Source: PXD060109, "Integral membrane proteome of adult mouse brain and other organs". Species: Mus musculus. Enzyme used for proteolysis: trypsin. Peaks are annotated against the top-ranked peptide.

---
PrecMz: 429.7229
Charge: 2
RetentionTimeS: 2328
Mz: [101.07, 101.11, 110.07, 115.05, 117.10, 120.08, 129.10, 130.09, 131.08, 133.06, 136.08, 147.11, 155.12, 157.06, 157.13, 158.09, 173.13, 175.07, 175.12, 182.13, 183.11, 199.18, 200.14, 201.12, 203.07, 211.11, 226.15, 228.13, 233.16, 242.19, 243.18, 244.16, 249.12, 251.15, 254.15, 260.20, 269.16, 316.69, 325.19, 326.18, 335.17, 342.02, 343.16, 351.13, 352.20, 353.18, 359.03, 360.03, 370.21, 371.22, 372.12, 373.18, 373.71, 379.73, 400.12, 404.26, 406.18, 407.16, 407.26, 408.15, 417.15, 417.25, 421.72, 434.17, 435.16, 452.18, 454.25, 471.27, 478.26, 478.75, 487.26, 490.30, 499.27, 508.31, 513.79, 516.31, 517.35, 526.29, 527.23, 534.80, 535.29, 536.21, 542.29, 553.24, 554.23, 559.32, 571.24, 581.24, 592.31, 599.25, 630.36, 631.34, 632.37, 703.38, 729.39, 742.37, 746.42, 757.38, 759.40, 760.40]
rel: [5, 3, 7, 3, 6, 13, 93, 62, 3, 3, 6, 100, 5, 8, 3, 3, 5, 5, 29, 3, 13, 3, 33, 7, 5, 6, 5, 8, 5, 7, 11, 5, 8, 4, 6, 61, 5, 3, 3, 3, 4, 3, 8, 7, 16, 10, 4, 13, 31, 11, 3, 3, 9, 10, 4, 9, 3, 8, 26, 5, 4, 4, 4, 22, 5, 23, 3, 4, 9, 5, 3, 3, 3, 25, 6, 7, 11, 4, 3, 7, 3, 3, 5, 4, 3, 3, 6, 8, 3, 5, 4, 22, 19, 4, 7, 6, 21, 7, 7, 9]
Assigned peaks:
* 147.11 = y(1)
* 260.20 = y(2)
* 407.26 = y(3)
* 508.31 = y(4)
* 200.14 = b(2)
* 351.13 = b(3)
* 452.18 = b(4)
* 599.25 = b(5)
* 129.10 = y(1)-H2O
* 130.09 = y(1)-NH3
* 242.19 = y(2)-H2O
* 490.30 = y(4)-H2O
* 182.13 = b(2)-H2O
* 183.11 = b(2)-NH3
* 434.17 = b(4)-H2O
* 435.16 = b(4)-NH3
* 581.24 = b(5)-H2O
* 101.11 = a(1)
* 400.12 = int. C(triox)TF
* 120.08 = imm(F)
Proposed peptide: KAC(triox)TFIK [0.90]
Elemental formula: C37H63N9O12S | Calculated mass: 857.4317 Da | Error: -0.5 ppm | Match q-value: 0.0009 | From protein: Dolichyl-diphosphooligosaccharide--protein glycosyltransferase subunit 2 (Rpn2, Q9DBG6) | Location: 70-76 | Measured neutral mass: 857.431 Da | Residues the ladder does not order: K1-A2